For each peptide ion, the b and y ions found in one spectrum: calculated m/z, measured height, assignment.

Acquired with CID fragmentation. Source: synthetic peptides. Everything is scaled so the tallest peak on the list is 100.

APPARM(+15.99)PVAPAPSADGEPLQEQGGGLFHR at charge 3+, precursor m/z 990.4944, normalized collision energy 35
312.178 3 y2
372.201 2 y7²⁺
454.245 2 b9²⁺
459.246 6 y3
493.288 3 b5
502.771 3 b10²⁺
538.289 3 b11²⁺
572.330 5 y4
621.323 3 y11²⁺
629.352 6 y5
640.324 8 b6
665.850 2 b14²⁺
669.849 100 y12²⁺
686.373 10 y6
723.364 6 b15²⁺
737.376 2 b7
743.395 31 y7
751.875 3 b16²⁺
762.881 63 y14²⁺
816.396 24 b17²⁺
820.395 8 y15²⁺
836.445 21 b8
855.913 5 y16²⁺
871.453 23 y8
899.429 3 y17²⁺
907.482 35 b9
921.464 8 b19²⁺
947.956 69 y18²⁺
983.474 3 y19²⁺
1000.496 21 y9
1032.001 42 y20²⁺
1050.015 11 b21²⁺
1067.519 21 y21²⁺
1075.572 35 b11
1114.044 10 b22²⁺
1117.053 2 y22²⁺
1128.554 16 y10
1142.555 3 b23²⁺
1165.580 10 y23²⁺
1171.066 2 b24²⁺
1199.576 2 b25²⁺
1239.098 3 y24²⁺
1241.639 8 y11
1256.118 8 b26²⁺
1259.656 3 b13
1329.653 6 b27²⁺
1330.694 6 b14
1338.691 66 y12
1352.667 5 y26²⁺
1398.182 16 b28²⁺
1401.193 13 y27²⁺
1445.721 27 b15
1502.742 2 b16
1524.755 10 y14
1631.785 19 b17
1639.782 5 y15
1894.904 3 y18

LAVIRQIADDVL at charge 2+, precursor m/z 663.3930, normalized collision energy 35
231.170 2 y2
284.197 2 b3
346.197 2 y3
397.281 2 b4
433.285 5 b8²⁺
461.224 4 y4
490.798 4 b9²⁺
521.798 2 y9²⁺
532.261 11 y5
548.311 86 b10²⁺
553.382 4 b5
571.332 7 y10²⁺
597.846 100 b11²⁺
645.345 30 y6
681.441 4 b6
773.404 2 y7
794.525 15 b7
865.562 13 b8
929.505 2 y8
980.589 10 b9
1042.589 2 y9
1095.616 23 b10
1141.658 2 y10
1194.684 2 b11

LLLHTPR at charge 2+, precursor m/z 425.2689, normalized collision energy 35
175.119 4 y1
227.175 45 b2
255.643 28 y4²⁺
272.172 12 y2
312.185 100 y5²⁺
340.259 8 b3
368.727 30 y6²⁺
373.219 44 y3
477.318 14 b4
510.278 71 y4
578.366 7 b5
623.362 73 y5
675.419 1 b6
736.446 2 y6

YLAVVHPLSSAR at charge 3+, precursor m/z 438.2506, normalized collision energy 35
277.155 12 b2
315.682 2 y6²⁺
348.192 2 b3
384.212 2 y7²⁺
483.280 8 y9²⁺
518.799 100 y10²⁺
575.341 6 y11²⁺
630.357 4 y6

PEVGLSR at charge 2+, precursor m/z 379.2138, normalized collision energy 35
175.119 2 y1
227.103 49 b2
262.151 5 y2
326.171 15 b3
330.687 4 y6²⁺
432.257 39 y4
496.277 2 b5
531.325 100 y5
660.367 17 y6

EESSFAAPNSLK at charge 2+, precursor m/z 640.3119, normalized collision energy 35
259.092 4 b2
346.124 2 b3
347.229 2 y3
424.237 1 y8²⁺
433.157 2 b4
461.272 1 y4
511.269 1 y10²⁺
558.325 100 y5
575.791 1 y11²⁺
580.225 7 b5
629.362 74 y6
651.262 3 b6
700.399 77 y7
722.299 9 b7
847.467 19 y8
934.499 7 y9
1021.531 15 y10
1133.511 2 b11

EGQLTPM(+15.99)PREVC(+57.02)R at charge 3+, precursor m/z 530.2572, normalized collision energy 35
315.130 7 b3
408.711 12 y6²⁺
428.214 5 b4
434.218 3 y3
482.229 7 y7²⁺
581.279 100 y9²⁺
637.821 37 y10²⁺
701.850 3 y11²⁺

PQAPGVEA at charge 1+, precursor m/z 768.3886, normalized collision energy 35
226.119 2 b2
297.156 6 b3
451.230 1 b5
472.240 100 y5
543.277 35 y6
550.298 29 b6
679.341 31 b7

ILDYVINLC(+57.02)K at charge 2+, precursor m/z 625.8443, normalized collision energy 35
227.175 18 b2
307.143 10 y2
342.202 15 b3
420.228 10 y3
505.266 11 b4
512.760 3 y8²⁺
534.270 46 y4
569.302 5 y9²⁺
604.334 42 b5
647.354 65 y5
717.418 28 b6
746.423 33 y6
831.461 7 b7
909.486 25 y7
944.545 10 b8
1024.513 100 y8
1104.576 12 b9
1137.597 7 y9

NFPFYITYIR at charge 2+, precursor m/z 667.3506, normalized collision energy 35
262.119 14 b2
288.203 1 y2
359.171 2 b3
451.266 4 y3
536.795 100 y8²⁺
552.314 7 y4
610.329 5 y9²⁺
782.387 4 b6
828.461 6 y6
883.435 3 b7
975.530 3 y7
1072.583 93 y8
1159.582 2 b9